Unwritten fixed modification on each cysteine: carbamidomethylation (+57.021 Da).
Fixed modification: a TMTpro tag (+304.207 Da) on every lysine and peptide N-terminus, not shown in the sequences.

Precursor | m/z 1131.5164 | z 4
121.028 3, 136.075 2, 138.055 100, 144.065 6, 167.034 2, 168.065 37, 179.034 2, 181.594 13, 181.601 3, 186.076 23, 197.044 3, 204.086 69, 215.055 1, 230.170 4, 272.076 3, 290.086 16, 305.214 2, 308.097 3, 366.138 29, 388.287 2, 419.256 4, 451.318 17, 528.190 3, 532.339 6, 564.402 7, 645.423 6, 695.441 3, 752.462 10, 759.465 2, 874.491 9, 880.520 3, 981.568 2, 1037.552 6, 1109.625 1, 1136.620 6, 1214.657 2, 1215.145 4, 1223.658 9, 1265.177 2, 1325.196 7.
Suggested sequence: unknown
Neutral mass: 4522.036 Da

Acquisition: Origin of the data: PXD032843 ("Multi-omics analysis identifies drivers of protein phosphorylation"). organism=Mus musculus. Experimental condition: strain: Collaborative Cross strains (mixed in multiplex); material: heart; treatment: fasted 6 hours; extract: Fe-NTA phosphopeptide enrichment; multiplexed samples: male and female mice of 58 Collaborative Cross strains plus pooled reference. Enzymatic digestion was performed using trypsin. Fragmented using HCD.